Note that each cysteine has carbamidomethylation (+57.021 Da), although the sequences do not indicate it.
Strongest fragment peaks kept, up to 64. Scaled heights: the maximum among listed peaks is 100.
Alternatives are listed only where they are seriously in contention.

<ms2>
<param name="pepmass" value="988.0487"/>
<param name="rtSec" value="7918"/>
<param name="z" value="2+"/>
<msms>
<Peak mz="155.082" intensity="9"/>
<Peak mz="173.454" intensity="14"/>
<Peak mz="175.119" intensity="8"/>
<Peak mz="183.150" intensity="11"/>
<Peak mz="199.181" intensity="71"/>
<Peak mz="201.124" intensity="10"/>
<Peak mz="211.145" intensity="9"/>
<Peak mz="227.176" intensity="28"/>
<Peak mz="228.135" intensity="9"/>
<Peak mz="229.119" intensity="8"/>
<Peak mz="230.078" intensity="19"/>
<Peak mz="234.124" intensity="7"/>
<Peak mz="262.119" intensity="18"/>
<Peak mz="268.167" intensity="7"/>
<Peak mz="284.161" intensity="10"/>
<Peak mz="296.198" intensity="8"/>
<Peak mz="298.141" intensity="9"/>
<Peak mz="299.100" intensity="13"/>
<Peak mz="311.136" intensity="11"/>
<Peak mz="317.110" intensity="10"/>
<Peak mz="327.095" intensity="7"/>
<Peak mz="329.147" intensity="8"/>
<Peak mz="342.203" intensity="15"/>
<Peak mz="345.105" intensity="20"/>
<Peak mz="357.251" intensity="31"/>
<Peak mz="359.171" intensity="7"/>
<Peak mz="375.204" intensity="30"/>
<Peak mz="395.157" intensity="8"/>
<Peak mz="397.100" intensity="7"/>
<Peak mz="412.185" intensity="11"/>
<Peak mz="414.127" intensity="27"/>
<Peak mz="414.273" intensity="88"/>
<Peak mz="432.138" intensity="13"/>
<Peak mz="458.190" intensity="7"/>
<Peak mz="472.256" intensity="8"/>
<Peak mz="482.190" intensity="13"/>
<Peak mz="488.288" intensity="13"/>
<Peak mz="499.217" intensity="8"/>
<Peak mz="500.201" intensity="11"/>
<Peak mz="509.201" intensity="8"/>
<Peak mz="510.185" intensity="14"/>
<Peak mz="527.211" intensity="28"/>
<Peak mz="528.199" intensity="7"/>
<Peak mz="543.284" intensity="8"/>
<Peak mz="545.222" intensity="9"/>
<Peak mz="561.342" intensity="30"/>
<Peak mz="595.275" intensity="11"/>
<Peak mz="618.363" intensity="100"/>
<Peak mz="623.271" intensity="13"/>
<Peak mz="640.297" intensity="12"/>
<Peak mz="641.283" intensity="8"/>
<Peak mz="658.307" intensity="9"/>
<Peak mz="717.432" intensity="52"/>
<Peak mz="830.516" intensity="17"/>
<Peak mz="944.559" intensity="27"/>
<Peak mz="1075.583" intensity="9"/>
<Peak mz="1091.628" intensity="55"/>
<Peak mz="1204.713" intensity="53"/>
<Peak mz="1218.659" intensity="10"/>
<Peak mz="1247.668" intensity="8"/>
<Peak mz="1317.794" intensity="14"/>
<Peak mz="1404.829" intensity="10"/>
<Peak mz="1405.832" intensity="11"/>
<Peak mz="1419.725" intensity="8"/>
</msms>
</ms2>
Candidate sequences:
1. LIDN(+0.98)NSIIFNIVGFGPLK (0.75)
2. LIDNN(+0.98)SIIFNIVGFGPLK (0.25)
The peaks do not settle the modification site.
Taxon: Fusobacterium nucleatum
Measured neutral mass: 1974.083 Da
Ion assignments (first sequence): y3 at 357.251 | y4 at 414.273 | y5 at 561.342 | y6 at 618.363 | y7 at 717.432 | y8 at 830.516 | y9 at 944.559 | y10 at 1091.628 | y11 at 1204.713 | y12 at 1317.794 | y13 at 1404.829 | b2 at 227.176 | b3 at 342.203 | b6 at 658.307 | b6-18 at 640.297 | b6-17 at 641.283 | a2 at 199.181 | GP internal at 155.082 | PL-28 internal at 183.150 | SI internal at 201.124 | PL internal at 211.145 | NI internal at 228.135 | ID internal at 229.119 | N(+0.98)N internal at 230.078 | FN-28 internal at 234.124 | FN internal at 262.119 | GPL internal at 268.167 | N(+0.98)NS-18 internal at 299.100 | N(+0.98)NS internal at 317.110 | DN(+0.98)N internal at 345.105 | GFGP internal at 359.171 | IFN internal at 375.204 | DN(+0.98)NS internal at 432.138 | IDN(+0.98)N internal at 458.190 | IIFN internal at 488.288 | y13 M+1 at 1405.832

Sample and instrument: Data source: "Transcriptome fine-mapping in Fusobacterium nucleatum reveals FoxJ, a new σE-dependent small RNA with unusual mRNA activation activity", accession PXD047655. Taxon: Fusobacterium nucleatum subsp. nucleatum ATCC 23726. Experimental condition: strain: ATCC 23726; material: cells; genome: NZ_CP028109.1. The proteins had been digested by trypsin. Instrument and fragmentation method: Orbitrap Fusion, HCD.